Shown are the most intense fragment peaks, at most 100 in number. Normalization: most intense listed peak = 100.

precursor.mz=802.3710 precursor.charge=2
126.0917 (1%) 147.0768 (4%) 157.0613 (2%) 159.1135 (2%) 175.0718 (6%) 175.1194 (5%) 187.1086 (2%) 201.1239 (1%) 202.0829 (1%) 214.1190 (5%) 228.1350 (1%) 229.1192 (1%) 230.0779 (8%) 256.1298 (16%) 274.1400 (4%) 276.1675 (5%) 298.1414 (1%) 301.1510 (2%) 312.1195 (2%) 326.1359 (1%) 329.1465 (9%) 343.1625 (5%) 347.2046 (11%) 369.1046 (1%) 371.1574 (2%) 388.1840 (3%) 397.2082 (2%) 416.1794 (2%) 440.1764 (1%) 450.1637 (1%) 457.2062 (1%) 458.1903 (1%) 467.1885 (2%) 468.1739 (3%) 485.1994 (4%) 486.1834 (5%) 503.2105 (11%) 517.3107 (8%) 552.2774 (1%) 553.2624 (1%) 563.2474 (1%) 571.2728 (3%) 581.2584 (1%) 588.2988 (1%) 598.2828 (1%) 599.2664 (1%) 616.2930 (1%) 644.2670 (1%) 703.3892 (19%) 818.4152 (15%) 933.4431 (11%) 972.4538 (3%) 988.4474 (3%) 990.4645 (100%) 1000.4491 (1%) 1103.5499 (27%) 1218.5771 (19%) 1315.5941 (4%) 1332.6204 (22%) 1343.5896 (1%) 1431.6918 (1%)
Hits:
#1 QVDLDGENILCDNR [fairly confident]
Protein's organism: Homo sapiens
Assignments:
m/z 175.1194: y1
m/z 228.1350: b2
m/z 343.1625: b3
m/z 571.2728: b5
m/z 1315.5941: b12
m/z 326.1359: b3-NH3
m/z 553.2624: b5-H2O

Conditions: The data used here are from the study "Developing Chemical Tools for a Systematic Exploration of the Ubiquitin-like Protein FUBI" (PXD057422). In terms of species, the sample is from Homo sapiens. Proteins were proteolysed with trypsin. Mass spectrometer used: Orbitrap Exploris 480. Fragment m/z values are singly charged equivalents where a charge could be assigned, and as recorded otherwise.